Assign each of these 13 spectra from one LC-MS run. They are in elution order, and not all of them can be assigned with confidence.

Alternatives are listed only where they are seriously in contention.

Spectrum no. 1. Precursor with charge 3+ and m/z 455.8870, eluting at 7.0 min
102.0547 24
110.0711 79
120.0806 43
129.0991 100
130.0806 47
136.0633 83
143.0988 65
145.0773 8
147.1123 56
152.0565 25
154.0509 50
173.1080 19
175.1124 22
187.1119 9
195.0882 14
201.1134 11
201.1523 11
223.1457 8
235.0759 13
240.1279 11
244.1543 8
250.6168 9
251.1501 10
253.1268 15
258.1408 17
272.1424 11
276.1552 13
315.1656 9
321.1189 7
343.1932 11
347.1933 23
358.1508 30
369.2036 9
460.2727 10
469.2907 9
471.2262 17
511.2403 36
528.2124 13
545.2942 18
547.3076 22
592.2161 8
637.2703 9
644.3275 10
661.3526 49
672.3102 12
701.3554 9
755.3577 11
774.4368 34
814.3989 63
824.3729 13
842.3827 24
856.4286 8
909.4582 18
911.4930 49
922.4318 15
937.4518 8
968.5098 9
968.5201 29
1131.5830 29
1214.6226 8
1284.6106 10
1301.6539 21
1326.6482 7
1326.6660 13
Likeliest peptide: SM(+15.99)YGHINSLAEK
Est. probability: 99%
Also possible: -
Precursor error: -0.2 ppm
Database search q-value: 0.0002
Order not fixed by the main ion series: S1-M2
Assigned peaks: H immonium (110.0711) | y1 (147.1123) | y8 (911.4930) | y6 (661.3526) | y7 (774.4368) | int(YGH) (358.1508) | y9 (968.5201) | y10 (1131.5830) | b8-CH4SO (842.3827) | E immonium (102.0547) | y3 (347.1933) | y5 (547.3076) | y2-H2O (258.1408) | y2 (276.1552) | b2 (235.0759) | y6-NH3 (644.3275) | y4 (460.2727) | int(INS) (315.1656) | y11-CH4SO (1214.6226) | b5 (592.2161)

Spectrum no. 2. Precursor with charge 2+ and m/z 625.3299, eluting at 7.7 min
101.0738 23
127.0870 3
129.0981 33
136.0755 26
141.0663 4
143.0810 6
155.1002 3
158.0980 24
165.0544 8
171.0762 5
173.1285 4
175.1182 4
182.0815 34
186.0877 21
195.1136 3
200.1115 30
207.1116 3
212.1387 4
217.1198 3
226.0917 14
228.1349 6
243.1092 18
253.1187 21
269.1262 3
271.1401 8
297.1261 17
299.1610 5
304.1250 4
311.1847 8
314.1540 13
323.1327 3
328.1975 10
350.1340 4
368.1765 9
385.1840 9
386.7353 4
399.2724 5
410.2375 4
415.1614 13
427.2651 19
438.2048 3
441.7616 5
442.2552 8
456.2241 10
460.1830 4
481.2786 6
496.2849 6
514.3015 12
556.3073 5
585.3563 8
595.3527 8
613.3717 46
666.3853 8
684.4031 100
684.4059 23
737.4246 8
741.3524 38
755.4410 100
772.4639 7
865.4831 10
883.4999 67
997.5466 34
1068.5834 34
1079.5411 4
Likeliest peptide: KAQVSVAAQNAY
Est. probability: 99%
Also possible: -
Precursor error: -0.8 ppm
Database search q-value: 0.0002
Order not fixed by the main ion series: K1-Q3
Assigned peaks: b7 (684.4031) | b8 (755.4410) | b9 (883.4999) | b6 (613.3717) | y1 (182.0815) | b11 (1068.5834) | b10 (997.5466) | Y immonium (136.0755) | int(NA) (186.0877) | y2 (253.1187) | b4 (427.2651) | int(QN) (243.1092) | b5 (514.3015) | b3 (328.1975) | b9-H2O (865.4831) | int(AAQN) (385.1840) | b8-H2O (737.4246) | b7-H2O (666.3853) | b6-H2O (595.3527) | b9²⁺ (442.2552) | int(AAQ) (271.1401) | b5-H2O (496.2849) | int(AA) (143.0810) | int(QV) (228.1349) | a4 (399.2724) | y3-NH3 (350.1340) | b4-NH3 (410.2375)

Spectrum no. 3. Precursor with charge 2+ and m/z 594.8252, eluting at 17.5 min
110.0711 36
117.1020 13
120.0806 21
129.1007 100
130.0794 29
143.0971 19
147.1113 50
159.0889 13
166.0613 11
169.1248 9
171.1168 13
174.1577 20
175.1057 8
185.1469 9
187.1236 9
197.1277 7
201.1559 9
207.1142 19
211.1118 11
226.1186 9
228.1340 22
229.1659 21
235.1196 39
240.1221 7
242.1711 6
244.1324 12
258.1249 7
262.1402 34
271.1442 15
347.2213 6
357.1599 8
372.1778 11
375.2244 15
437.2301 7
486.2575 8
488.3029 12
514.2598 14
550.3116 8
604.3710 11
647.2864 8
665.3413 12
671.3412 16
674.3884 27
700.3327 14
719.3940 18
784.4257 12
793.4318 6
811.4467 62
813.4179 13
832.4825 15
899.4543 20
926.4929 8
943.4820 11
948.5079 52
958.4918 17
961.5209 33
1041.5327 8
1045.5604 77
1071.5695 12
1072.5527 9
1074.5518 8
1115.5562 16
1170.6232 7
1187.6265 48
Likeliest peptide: VQEIDGSLTVK
Est. probability: 99%
Also possible: -
Precursor error: -3.3 ppm
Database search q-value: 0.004
Order not fixed by the main ion series: V1-Q2, G6-T9
Assigned peaks: y1-H2O (129.1007) | y1 (147.1113) | y9 (961.5209) | b2 (228.1340) | y7 (719.3940) | y8 (832.4825) | y10-H2O (1071.5695) | b2-NH3 (211.1118) | y6 (604.3710) | b9 (943.4820) | y10-NH3 (1072.5527)

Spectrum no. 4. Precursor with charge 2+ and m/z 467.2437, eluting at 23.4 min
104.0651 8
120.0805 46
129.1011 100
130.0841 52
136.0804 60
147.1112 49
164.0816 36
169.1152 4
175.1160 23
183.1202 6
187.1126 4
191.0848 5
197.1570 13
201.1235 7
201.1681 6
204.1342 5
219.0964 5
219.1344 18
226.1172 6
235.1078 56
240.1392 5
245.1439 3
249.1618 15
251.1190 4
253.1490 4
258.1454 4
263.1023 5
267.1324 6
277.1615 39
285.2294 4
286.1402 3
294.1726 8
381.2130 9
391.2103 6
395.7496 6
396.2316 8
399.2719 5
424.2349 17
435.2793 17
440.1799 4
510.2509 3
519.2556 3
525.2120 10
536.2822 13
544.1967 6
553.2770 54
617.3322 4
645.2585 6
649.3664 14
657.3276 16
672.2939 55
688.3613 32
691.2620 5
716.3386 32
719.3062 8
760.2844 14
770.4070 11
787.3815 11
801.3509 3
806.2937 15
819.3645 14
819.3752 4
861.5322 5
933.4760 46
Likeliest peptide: (+26.02)-HLFEYAK
Est. probability: 85%
Also possible: -
Precursor error: -2.9 ppm
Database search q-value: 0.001
Order not fixed by the main ion series: none
Assigned peaks: y1-H2O (129.1011) | b4 (553.2770) | y1-NH3 (130.0841) | y1 (147.1112) | precursor (933.4760) | F immonium (120.0805) | b2 (277.1615) | b1 (164.0816) | b5 (716.3386) | b3 (424.2349) | y5 (657.3276) | b6 (787.3815) | y6 (770.4070) | y3 (381.2130) | a3 (396.2316) | y2-NH3 (201.1235) | int(FEY) (440.1799) | y4 (510.2509)

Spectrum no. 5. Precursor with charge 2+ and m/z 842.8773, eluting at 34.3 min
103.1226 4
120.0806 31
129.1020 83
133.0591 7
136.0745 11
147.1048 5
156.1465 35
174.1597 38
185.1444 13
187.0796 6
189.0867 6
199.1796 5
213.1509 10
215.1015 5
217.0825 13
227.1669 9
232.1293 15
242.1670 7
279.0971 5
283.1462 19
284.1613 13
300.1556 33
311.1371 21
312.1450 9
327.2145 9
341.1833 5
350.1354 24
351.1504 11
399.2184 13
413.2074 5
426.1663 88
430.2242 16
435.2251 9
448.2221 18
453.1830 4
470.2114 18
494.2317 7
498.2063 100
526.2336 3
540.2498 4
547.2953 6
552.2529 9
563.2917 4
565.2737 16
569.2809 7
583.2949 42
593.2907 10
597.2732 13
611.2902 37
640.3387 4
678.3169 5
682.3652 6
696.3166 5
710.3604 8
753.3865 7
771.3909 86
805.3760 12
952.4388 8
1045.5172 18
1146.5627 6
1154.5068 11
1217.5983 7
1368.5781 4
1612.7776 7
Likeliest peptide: SEVDVSDFPDYPADK at M+1
Est. probability: 85%
Also possible: -
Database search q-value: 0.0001
Order not fixed by the main ion series: S1-E2, D4-V5, S6-D7, P9-D10, P12-K15
Assigned peaks: y1-H2O (129.1020) | F immonium (120.0806) | y4 (430.2242) | b2 (217.0825) | y7 (805.3760) | y10 (1154.5068) | Y immonium (136.0745) | y5 (593.2907) | y8 (952.4388) | a2 (189.0867) | y4-NH3 (413.2074) | y12 (1368.5781)

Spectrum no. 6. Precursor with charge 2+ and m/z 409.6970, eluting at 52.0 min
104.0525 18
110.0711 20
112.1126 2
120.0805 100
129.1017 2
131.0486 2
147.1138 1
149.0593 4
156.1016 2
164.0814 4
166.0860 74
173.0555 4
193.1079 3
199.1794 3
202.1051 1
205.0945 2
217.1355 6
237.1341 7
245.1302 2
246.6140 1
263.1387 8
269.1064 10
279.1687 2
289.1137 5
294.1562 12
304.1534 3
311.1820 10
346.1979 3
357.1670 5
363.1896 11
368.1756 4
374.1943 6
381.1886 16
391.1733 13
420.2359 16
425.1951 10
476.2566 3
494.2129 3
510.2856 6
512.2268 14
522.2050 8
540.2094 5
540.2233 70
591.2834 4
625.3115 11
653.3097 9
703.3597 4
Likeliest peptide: FGFMGLF
Est. probability: 75%
Also possible: -
Assigned peaks: F immonium (120.0805) | y1 (166.0860) | b5 (540.2233) | M immonium (104.0525) | a5 (512.2268) | a6 (625.3115) | b6 (653.3097) | b5-H2O (522.2050) | y2 (279.1687) | b2 (205.0945)

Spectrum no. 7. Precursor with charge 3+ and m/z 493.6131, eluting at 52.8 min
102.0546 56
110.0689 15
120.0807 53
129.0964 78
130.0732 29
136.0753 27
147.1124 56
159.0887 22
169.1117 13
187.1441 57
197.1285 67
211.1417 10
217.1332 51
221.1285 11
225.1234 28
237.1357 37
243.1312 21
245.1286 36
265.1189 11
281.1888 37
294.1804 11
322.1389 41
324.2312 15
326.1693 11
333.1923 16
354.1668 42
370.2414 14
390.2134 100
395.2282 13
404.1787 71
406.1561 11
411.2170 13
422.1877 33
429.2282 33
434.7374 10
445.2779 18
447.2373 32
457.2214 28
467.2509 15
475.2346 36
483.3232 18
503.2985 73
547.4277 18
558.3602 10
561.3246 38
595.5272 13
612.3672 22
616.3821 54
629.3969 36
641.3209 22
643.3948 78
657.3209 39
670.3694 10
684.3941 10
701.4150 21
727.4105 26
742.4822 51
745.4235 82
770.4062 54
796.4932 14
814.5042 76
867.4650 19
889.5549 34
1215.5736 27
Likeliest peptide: KLQLEPLFDTFK
Est. probability: 90%
Also possible: -
Precursor error: -0.4 ppm
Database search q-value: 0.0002
Order not fixed by the main ion series: K1-Q3, F8-D9
Assigned peaks: y1 (147.1124) | E immonium (102.0546) | y6 (770.4062) | F immonium (120.0807) | y5 (657.3209) | b5 (612.3672) | y7 (867.4650) | b4 (483.3232) | b3 (370.2414) | y3 (395.2282) | y2 (294.1804)

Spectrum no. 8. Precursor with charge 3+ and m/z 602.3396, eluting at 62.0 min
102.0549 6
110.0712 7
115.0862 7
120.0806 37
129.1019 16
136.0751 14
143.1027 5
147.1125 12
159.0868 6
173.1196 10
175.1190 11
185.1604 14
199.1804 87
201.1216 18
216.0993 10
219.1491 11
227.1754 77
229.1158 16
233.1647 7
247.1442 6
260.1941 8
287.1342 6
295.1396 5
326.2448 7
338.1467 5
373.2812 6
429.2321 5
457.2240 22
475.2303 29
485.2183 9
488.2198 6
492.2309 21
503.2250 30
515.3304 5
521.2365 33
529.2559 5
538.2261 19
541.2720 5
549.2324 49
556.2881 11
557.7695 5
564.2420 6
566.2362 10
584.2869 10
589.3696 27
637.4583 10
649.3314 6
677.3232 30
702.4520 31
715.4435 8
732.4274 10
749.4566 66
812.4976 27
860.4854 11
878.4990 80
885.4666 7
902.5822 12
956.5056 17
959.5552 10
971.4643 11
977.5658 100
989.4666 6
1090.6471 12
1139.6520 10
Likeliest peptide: AEHPEIPQSIISTLLR at M+1
Est. probability: 90%
Also possible: -
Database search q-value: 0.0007
Order not fixed by the main ion series: A1-H3, P4-E5, P7-S9, S12-L15
Assigned peaks: y6 (702.4520) | b6 (677.3232) | y5 (589.3696) | b9-H2O (971.4643) | y1 (175.1190) | H immonium (110.0712) | b9 (989.4666) | E immonium (102.0549) | b5 (564.2420) | a6 (649.3314) | b3 (338.1467)

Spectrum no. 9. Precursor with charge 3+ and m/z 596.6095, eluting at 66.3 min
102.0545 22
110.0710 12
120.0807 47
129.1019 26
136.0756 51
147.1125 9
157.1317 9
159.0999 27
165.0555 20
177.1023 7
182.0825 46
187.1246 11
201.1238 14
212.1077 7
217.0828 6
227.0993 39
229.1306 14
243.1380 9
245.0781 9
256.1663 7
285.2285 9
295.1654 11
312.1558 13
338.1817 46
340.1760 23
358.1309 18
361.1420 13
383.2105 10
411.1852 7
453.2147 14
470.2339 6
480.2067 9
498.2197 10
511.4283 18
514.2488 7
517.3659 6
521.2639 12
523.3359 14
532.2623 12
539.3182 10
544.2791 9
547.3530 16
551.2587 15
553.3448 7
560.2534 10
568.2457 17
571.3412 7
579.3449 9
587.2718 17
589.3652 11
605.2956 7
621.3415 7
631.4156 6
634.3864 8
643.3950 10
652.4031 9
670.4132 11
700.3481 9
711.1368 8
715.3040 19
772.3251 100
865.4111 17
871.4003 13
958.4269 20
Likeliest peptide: EDIASALESVGFDDYR at M+1
Est. probability: 99%
Also possible: -
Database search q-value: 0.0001
Order not fixed by the main ion series: E1-D2, I3-A6, Y15-R16
Assigned peaks: y6 (772.3251) | Y immonium (136.0756) | F immonium (120.0807) | y2 (338.1817) | a1 (102.0545) | y8 (958.4269) | y5 (715.3040) | y4 (568.2457) | b6 (587.2718) | y3 (453.2147) | y7 (871.4003) | b5-H2O (498.2197) | b2 (245.0781) | b7 (700.3481) | b4-H2O (411.1852) | a2 (217.0828)

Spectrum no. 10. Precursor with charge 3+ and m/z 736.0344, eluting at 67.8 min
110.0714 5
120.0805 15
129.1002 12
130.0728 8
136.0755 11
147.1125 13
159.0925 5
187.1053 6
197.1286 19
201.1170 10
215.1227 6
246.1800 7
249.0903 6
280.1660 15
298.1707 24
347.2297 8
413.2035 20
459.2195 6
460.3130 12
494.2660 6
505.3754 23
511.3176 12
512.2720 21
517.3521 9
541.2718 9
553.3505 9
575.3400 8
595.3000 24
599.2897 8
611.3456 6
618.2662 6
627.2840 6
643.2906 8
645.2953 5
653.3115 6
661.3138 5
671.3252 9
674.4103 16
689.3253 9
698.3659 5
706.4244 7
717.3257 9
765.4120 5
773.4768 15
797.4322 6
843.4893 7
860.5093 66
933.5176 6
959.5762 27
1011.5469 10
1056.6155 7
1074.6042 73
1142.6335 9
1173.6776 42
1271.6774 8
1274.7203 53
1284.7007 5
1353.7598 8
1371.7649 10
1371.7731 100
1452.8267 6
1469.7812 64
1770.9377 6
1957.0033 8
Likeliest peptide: TM(+15.99)ADLEASVEGLEHGITLFR at M+1
Est. probability: 65%
Also possible: -
Assigned peaks: F immonium (120.0805) | y10 (1142.6335) | y11 (1271.6774) | y18 (1957.0033) | y6 (706.4244) | y7 (843.4893) | b2 (249.0903) | y16 (1770.9377) | H immonium (110.0714)

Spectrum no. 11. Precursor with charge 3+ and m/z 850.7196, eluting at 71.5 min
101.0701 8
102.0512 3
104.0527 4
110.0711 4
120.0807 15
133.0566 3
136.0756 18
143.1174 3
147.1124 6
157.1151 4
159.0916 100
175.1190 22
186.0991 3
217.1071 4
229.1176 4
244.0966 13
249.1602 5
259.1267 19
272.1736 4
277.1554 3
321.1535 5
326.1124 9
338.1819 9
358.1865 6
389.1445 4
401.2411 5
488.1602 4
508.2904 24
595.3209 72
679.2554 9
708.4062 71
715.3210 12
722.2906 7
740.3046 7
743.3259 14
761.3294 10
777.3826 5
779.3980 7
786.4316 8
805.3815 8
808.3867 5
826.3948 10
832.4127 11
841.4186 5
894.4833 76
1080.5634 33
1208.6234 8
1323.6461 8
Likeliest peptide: WSDSTYIEDQDQWWLSGIYR at M+2
Est. probability: 98%
Also possible: -
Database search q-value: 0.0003
Order not fixed by the main ion series: W1-D3, S4-Q10, G17-I18
Assigned peaks: W immonium (159.0916) | y7 (894.4833) | y5 (595.3209) | y6 (708.4062) | y8 (1080.5634) | y4 (508.2904) | y1 (175.1190) | Y immonium (136.0756) | y2 (338.1819) | y9 (1208.6234) | Q immonium (101.0701) | y10 (1323.6461) | y2-NH3 (321.1535) | int(YI-CO) (249.1602) | b3 (389.1445) | int(EDQD) (488.1602) | int(YI) (277.1554)

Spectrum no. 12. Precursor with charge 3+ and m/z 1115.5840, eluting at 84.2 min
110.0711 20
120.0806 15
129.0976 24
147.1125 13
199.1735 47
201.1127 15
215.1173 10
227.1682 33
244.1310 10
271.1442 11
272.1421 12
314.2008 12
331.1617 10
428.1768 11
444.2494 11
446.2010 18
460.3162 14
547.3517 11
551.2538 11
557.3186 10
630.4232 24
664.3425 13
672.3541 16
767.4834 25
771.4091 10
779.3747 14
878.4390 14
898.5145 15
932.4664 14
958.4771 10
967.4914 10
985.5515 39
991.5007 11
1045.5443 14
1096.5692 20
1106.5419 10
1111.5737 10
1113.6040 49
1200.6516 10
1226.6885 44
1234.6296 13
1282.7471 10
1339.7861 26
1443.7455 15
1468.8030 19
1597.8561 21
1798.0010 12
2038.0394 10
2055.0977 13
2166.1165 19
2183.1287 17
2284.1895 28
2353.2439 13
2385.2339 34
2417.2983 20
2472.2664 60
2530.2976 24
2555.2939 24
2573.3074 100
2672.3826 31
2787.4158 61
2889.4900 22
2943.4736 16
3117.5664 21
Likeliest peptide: LLSSGVDVTSTTQQESLEELIQSMHGLSLLK at M+1
Est. probability: 99%
Also possible: -
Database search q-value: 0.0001
Order not fixed by the main ion series: Q14-E15, S16-L17, G26-L27, S28-L30
Assigned peaks: y23 (2573.3074) | y25 (2787.4158) | y22 (2472.2664) | y10 (1113.6040) | y11 (1226.6885) | y9 (985.5515) | y21 (2385.2339) | y24 (2672.3826) | y20 (2284.1895) | y12 (1339.7861) | y7 (767.4834) | y6 (630.4232) | y23-H2O (2555.2939) | y14 (1597.8561) | y29 (3117.5664) | H immonium (110.0711) | y10-NH3 (1096.5692) | y19-NH3 (2166.1165) | y13 (1468.8030) | y19 (2183.1287) | b7 (672.3541) | y27 (2943.4736) | y8 (898.5145) | y26²⁺ (1443.7455) | y4 (460.3162) | y18 (2055.0977) | y1 (147.1125) | y16 (1798.0010) | y18-NH3 (2038.0394) | int(TTQ) (331.1617) | b6 (557.3186) | int(SGV) (244.1310)

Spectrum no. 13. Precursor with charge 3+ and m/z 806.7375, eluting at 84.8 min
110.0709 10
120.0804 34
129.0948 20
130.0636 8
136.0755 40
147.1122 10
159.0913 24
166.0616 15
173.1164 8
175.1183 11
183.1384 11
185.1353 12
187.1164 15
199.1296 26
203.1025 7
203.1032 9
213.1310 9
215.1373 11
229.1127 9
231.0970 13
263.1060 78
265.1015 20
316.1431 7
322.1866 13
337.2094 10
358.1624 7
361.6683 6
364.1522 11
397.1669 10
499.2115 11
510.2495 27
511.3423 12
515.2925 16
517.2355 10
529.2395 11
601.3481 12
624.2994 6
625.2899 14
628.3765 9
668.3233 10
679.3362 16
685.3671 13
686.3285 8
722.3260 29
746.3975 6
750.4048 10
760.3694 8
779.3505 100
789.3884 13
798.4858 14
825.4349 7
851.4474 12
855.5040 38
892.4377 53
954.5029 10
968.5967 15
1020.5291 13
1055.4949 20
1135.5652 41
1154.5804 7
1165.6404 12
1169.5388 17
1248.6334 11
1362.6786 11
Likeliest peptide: AHLIEDVIEDLNYLGPDGFMR at M+1
Est. probability: 99%
Also possible: -
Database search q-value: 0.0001
Order not fixed by the main ion series: A1-L3, I4-D6, V7-E9, P16-D17, G18-M20
Assigned peaks: y7 (779.3505) | y8 (892.4377) | b10 (1135.5652) | Y immonium (136.0755) | F immonium (120.0804) | y6 (722.3260) | y4 (510.2495) | y9 (1055.4949) | y10 (1169.5388) | b6 (679.3362) | b9 (1020.5291) | b3 (322.1866) | b11 (1248.6334) | b12 (1362.6786) | y1 (175.1183) | H immonium (110.0709) | int(IED) (358.1624) | y6²⁺ (361.6683)

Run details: The digesting enzyme was trypsin.